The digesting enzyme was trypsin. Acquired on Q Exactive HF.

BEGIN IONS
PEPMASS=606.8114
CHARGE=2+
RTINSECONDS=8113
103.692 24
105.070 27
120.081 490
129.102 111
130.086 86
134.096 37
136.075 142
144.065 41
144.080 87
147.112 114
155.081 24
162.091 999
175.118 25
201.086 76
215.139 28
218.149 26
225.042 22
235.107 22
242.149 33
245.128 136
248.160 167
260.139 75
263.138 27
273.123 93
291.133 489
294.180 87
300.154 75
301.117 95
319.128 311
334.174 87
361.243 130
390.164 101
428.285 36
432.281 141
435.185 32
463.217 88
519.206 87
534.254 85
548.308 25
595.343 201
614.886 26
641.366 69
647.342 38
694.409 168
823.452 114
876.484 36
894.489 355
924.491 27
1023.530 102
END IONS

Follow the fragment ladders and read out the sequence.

Precursor m/z 606.8114, charge 2+, neutral mass 1211.608 Da.

Series: y; read from: C-terminus; start: water plus a proton (19.018):
y1 147.112: +128.094 = K
y2 248.160: +101.048 = T
y3 361.243: +113.083 = L/I
y4 432.281: +71.038 = A
y5 595.343: +163.062 = Y
y6 694.409: +99.066 = V
y7 823.452: +129.043 = E
y8 894.489: +71.037 = A
y9 1023.530: +129.041 = E
Spacing between the final y ion and MH+: 189.09 = F with the terminal +42.01

b series | from N-terminus | start H+ (1.007):
b(n) 319.128: +318.121 = an unread stretch
b(n) 390.164: +71.036 = A
b(n) 519.206: +129.042 = E

Peptide matched to the spectrum: [+42.0106]-FEAEVYALTK, computed mass 1211.607 Da. The mass differences alone cannot distinguish L from I.

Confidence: 85%
Peak annotations: 120.081: imm(F), 129.102: y1-H2O, 130.086: y1-NH3, 136.075: imm(Y), 147.112: y1, 162.091: a1, 201.086: internal EA, 215.139: internal LT, 235.107: internal YA, 248.160: y2, 263.138: internal VY, 291.133: a2, 300.154: internal AEV, 301.117: b2-H2O, 319.128: b2, 334.174: internal VYA, 361.243: y3, 390.164: b3, 432.281: y4, 463.217: internal AEVY, 519.206: b4, 595.343: y5, 694.409: y6, 823.452: y7, 876.484: y8-H2O, 894.489: y8, 1023.530: y9